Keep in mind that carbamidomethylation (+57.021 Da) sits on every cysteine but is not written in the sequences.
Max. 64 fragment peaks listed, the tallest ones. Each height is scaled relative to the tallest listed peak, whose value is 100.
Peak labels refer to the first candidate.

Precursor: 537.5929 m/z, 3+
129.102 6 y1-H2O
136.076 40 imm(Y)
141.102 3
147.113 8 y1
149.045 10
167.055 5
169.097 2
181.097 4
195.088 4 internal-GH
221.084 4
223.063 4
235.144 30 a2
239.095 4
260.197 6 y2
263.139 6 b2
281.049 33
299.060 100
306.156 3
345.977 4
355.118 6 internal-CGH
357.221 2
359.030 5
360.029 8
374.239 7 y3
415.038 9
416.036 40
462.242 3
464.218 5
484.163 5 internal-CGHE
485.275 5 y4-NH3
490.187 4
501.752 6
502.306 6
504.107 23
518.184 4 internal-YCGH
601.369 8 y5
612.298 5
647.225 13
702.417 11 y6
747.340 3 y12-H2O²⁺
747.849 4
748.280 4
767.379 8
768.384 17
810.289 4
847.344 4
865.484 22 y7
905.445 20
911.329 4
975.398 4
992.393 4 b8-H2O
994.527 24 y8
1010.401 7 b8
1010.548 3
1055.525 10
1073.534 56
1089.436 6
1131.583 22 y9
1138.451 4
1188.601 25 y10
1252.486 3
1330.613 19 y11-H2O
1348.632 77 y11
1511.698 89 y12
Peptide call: VYCGHEYTVQNLK
How sure: confident, 99%
Competing matches: none
Modifications: only the fixed ones; Molecular formula: C71H107N19O22S; Intensity explained: 49%; Cleavages seen: 11 of 12; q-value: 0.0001; From protein: hydroxyacylglutathione hydrolase (LOC113494704, A0A7E5VKU9); Residues: 240-252; Protein's organism: Trichoplusia ni; Precursor neutral mass: 1609.757 Da; Residues the ladder does not order: V9-Q10

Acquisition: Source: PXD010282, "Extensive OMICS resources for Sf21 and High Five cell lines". Organisms in this study: Spodoptera frugiperda and Trichoplusia ni. Experimental condition: strain: High Five; material: cells; extract: tryptic peptides, high pH reversed-phase prefractionated; method: MaxQuant Andromeda peak list, HCD FTMS. The digestion used trypsin. These are deconvoluted peaks, so an ion of higher charge, the precursor included, can appear at its 1+ m/z.